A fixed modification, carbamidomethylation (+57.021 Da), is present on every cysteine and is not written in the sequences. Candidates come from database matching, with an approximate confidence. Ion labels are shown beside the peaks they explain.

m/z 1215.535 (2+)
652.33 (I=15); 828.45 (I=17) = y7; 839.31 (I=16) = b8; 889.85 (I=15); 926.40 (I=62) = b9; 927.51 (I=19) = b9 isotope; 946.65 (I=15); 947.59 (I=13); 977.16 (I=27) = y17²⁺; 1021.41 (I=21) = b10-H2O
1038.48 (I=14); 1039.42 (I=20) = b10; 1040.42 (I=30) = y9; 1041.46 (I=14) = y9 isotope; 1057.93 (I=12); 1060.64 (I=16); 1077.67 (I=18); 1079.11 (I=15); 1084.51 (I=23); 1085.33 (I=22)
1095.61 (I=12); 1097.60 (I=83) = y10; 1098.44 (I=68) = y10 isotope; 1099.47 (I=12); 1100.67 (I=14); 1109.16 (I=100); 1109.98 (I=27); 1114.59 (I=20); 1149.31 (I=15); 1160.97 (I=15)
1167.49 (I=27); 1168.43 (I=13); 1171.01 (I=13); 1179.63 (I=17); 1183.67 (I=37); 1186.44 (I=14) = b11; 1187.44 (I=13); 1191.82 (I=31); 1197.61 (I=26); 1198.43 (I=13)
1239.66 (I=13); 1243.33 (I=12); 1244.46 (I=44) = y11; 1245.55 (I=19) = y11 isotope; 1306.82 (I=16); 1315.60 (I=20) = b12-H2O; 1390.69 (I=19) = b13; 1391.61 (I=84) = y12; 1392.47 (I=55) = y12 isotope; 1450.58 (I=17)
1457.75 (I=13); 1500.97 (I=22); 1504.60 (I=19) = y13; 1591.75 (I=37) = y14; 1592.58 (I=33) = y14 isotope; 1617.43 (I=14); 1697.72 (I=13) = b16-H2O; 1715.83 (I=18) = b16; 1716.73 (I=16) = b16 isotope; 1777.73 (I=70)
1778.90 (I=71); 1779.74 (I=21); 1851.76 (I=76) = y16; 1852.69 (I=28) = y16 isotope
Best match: SFGGETPYSIM[Oxidation]FGPDICGYSTK 0.99
PTMs: oxidation on M11 | Molecular formula: C108H156N24O36S2 | Explained intensity: 51% | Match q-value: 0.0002 | Neutral mass: 2429.055 Da

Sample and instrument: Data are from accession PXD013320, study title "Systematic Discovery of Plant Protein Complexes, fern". The sample originates from Ceratopteris richardii. Conditions of this sample: run type: fraction series; material: frond extract; extract: native extract, size exclusion chromatography. Proteolytic enzyme: trypsin. Measured on Orbitrap Fusion. Fragment m/z values are accurate only to about 0.5.